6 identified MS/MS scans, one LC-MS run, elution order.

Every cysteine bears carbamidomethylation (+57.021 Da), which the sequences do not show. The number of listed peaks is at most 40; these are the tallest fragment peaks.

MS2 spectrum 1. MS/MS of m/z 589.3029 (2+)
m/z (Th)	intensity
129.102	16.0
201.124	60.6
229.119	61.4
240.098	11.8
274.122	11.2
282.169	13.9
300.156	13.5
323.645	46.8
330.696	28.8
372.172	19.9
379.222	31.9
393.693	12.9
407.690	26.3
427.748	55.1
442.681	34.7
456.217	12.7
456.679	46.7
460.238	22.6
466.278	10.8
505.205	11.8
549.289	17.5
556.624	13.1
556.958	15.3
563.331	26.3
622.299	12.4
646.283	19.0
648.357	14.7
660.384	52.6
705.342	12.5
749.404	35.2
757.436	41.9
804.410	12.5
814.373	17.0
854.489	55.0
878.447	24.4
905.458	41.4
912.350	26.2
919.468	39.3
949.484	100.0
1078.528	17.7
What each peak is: y1-H2O (129.102) | a2 (201.124) | b2 (229.119) | b3 (300.156) | y5 (549.289) | y6 (648.357) | y7 (749.404) | y8 (878.447) | y9 (949.484) | y10 (1078.528)
Likeliest peptide: VEAETVDSTVK
Probability correct: 99%
Not ruled out: nothing close
Mods: none | Molecular formula: C49H84N12O21 | Theoretical neutral mass: 1176.5874 Da | Backbone bonds with an ion: 6 of 10 | Measured neutral mass: 1176.591 Da

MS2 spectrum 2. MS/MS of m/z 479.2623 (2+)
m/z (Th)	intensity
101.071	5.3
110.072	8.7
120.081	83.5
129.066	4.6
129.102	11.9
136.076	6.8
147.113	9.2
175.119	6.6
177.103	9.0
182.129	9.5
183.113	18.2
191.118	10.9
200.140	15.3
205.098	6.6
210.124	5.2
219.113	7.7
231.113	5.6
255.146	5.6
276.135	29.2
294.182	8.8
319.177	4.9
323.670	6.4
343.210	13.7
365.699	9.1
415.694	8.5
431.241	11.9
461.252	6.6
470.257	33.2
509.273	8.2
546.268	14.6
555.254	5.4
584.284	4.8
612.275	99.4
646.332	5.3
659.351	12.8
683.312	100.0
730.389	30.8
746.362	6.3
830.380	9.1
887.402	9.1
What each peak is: a1 (101.071) | Imm-H (110.072) | Imm-F (120.081) | y1-H2O (129.102) | y1 (147.113) | a2 (200.140) | b2-H2O (210.124) | y2 (294.182) | b6-H2O(2+) (323.670) | y6(2+) (365.699) | y3 (431.241) | precursor-H2O(2+) (470.257) | b5-H2O (509.273) | y4 (546.268) | b6-H2O (646.332) | y5 (659.351) | y6 (730.389)
Likeliest peptide: QVALDHFK
Probability correct: 99%
Not ruled out: nothing close
Mods: none | Molecular formula: C44H68N12O12 | Theoretical neutral mass: 956.5080 Da | Backbone bonds with an ion: 6 of 7 | Measured neutral mass: 956.510 Da

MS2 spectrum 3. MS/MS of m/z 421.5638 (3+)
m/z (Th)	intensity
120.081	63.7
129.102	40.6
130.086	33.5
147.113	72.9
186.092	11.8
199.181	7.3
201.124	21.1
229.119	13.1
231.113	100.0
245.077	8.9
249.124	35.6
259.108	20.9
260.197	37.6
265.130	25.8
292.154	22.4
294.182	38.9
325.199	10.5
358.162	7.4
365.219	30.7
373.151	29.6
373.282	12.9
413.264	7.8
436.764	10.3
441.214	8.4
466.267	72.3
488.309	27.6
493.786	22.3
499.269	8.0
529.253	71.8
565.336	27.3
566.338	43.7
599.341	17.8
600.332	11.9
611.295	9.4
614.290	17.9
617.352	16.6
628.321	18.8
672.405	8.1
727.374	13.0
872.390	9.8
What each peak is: Imm-F (120.081) | y1-H2O (129.102) | y1-NH3 (130.086) | y1 (147.113) | internal-VE-CO (201.124) | internal-VE (229.119) | internal-ED (245.077) | a2 (249.124) | b2-H2O (259.108) | y2 (260.197) | b4-H2O(2+) (265.130) | internal-EDI (358.162) | b3-H2O (373.151) | y3 (373.282) | y7(2+) (436.764) | y4 (488.309) | y8(2+) (493.786) | b4-H2O (529.253) | y5-H2O (599.341) | y5 (617.352) | b5-H2O (628.321) | b7-H2O (872.390)
Likeliest peptide: EFNRVEDIIK
Probability correct: 99%
Not ruled out: nothing close
Mods: none | Molecular formula: C56H91N15O18 | Theoretical neutral mass: 1261.6667 Da | Backbone bonds with an ion: 7 of 9 | Measured neutral mass: 1261.670 Da

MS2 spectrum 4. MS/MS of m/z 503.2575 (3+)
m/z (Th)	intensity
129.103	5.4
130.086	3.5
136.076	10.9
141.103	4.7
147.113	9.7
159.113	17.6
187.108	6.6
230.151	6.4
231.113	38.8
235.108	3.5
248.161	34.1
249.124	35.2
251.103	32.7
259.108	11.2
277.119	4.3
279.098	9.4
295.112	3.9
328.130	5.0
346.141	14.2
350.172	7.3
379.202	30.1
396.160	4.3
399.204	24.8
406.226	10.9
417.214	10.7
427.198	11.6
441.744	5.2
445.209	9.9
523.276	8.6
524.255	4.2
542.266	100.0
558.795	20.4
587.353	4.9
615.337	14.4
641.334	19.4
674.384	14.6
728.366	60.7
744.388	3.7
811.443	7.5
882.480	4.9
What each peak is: Imm-Y (136.076) | a2 (251.103) | b2 (279.098) | y7(2+) (406.226) | y8(2+) (441.744) | b4-H2O (445.209) | y9(2+) (523.276) | y10(2+) (558.795) | y5 (587.353) | y11(2+) (615.337) | y6 (674.384) | y7 (811.443) | y8 (882.480)
Likeliest peptide: DYIAYAHSTITPR
Probability correct: 99%
Not ruled out: nothing close
Mods: none | Molecular formula: C68H102N18O21 | Theoretical neutral mass: 1506.7467 Da | Backbone bonds with an ion: 7 of 12 | Measured neutral mass: 1506.751 Da
Probable second peptide in the scan: EFSVYMTK (2+, m/z 502.74): y1 (147.113) | y2 (248.161) | b2 (277.119) | y3 (379.202) | y4 (542.266) | y5 (641.334) | y6 (728.366)

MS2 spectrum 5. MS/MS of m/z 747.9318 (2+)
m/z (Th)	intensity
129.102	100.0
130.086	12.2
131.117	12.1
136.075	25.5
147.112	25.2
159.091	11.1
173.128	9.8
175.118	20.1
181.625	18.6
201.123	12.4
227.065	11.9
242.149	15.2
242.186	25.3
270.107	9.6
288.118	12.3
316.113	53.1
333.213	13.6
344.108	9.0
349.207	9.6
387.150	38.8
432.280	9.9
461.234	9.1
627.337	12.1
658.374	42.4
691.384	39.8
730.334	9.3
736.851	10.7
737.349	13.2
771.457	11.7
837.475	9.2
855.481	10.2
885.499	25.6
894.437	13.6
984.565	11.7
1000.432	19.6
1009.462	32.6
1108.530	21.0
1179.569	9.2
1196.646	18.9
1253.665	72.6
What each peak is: y1-H2O (129.102) | y1-NH3 (130.086) | y1 (147.112) | b2 (242.186) | internal-GPD (270.107) | y3 (333.213) | y4 (432.280) | y12(2+) (627.337) | y6 (658.374) | y13(2+) (691.384) | y7 (771.457) | b8 (837.475) | y8 (885.499) | y9 (984.565) | y11 (1196.646) | y12 (1253.665)
Likeliest peptide: LKGPDVNLPEVSVK
Probability correct: 99%
Not ruled out: nothing close
Mods: none | Molecular formula: C67H115N17O21 | Theoretical neutral mass: 1493.8453 Da | Backbone bonds with an ion: 10 of 13 | Measured neutral mass: 1493.849 Da

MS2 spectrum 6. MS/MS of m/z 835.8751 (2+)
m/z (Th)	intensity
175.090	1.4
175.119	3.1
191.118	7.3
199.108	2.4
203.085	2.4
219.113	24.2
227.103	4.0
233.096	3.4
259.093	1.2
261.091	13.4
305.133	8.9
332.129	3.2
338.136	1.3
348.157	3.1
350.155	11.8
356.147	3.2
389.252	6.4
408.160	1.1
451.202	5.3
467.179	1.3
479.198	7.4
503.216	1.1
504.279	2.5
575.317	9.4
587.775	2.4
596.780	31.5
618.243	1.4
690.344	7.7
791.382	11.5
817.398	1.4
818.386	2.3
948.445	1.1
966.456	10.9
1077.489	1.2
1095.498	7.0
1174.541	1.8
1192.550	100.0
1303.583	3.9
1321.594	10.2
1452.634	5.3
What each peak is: internal-AM-CO (175.090) | y1 (175.119) | a2 (191.118) | internal-EP-CO (199.108) | internal-AM (203.085) | b2 (219.113) | internal-EP (227.103) | internal-ME-CO (233.096) | internal-EE (259.093) | internal-ME (261.091) | internal-AME (332.129) | internal-EPE-H2O (338.136) | b3 (350.155) | internal-EPE (356.147) | y3 (389.252) | a4 (451.202) | b4 (479.198) | internal-PEEF (503.216) | y4 (504.279) | y5 (575.317) | y10-H2O(2+) (587.775) | y10(2+) (596.780) | internal-PEEFD (618.243) | y6 (690.344) | y8-H2O (948.445) | y8 (966.456) | y9-H2O (1077.489) | y9 (1095.498) | y10-H2O (1174.541) | y10 (1192.550) | y11-H2O (1303.583) | y11 (1321.594) | y12 (1452.634)
Likeliest peptide: FAMEPEEFDADTLR
Probability correct: 99%
Not ruled out: nothing close
Mods: none | Molecular formula: C73H107N17O26S | Theoretical neutral mass: 1669.7294 Da | Backbone bonds with an ion: 10 of 13 | Measured neutral mass: 1669.736 Da

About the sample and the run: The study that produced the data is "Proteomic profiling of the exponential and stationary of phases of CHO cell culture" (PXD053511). Species: Cricetulus griseus. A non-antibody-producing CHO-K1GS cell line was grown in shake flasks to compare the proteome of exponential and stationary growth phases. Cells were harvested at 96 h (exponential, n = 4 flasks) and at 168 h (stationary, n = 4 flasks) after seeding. Cells treated briefly with cycloheximide, pelleted, RIPA lysis with sonication, semi-automated SP3 tryptic digestion; nano-LC C18 (50 cm PepMap) 140 min gradient, Orbitrap Eclipse positive-mode DDA with HCD, Orbitrap MS2. Recorded for this sample: strain: CHO-K1GS (non-antibody producing); material: cell pellet; medium: CD FortiCHO with 4 mM L-glutamine; treatment: cycloheximide before harvest; dose: 100 µg/ml for 5 min; time: 96 h (exponential phase). The digesting enzyme was trypsin. Precursors were fragmented using HCD; instrument: Orbitrap Eclipse.